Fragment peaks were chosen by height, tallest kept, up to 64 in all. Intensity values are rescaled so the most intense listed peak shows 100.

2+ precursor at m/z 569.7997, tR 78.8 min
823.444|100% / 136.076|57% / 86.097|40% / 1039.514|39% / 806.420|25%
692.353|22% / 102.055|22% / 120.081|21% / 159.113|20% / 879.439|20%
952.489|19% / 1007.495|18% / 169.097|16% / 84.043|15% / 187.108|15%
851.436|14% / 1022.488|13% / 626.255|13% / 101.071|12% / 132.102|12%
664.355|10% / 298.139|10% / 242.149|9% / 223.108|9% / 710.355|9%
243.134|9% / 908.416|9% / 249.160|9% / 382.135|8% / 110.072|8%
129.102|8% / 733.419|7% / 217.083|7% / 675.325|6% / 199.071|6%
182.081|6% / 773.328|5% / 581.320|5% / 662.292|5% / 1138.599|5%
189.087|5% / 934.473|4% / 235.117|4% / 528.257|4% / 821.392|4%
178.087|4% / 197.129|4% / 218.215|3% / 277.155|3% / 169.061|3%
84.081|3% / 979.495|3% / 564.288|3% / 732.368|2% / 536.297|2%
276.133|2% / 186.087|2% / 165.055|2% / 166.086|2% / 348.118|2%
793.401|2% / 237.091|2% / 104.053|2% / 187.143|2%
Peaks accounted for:
mz,ion
132.102,y1+ +L
823.444,y6+
952.489,y7+ +E
1039.514,y8+ +S
187.108,b2+ +VS
732.368,b6+
879.439,b7+ +F
1007.495,b8+ +Q
242.149,y2-H2O+
243.134,y2-NH3+
806.420,y6-NH3+
934.473,y7-H2O+
1022.488,y8-NH3+
169.097,b2-H2O+
298.139,b3-H2O+
159.113,a2+
851.436,a7+
979.495,a8+
189.087,SE-CO internal
199.071,SE-H2O internal
217.083,SE internal
276.133,FQ internal
692.353,PRYFQ internal
84.043,imm. E-H2O
86.097,imm. L/I
101.071,imm. Q
102.055,imm. E
120.081,imm. F
136.076,imm. Y
Proposed peptides:
1) VSEPRYFQL	99%
Modified residues: none | Molecular formula: C53H79N13O15 | Monoisotopic mass: 1137.5819 Da | Error: +2.6 ppm | Explained intensity: 76% | Bonds covered: 6 of 8 | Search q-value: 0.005 | Protein match: Negative elongation factor C/D (NELFCD, Q8IXH7) | Position in protein: 435-443

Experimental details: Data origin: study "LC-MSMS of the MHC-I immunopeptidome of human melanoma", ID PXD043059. Source organism: Homo sapiens. Recorded for this sample: extract: MHC class I immunoprecipitated peptides. Prep note: protease digestion skipped. Mass spectrometer used: orbitrap.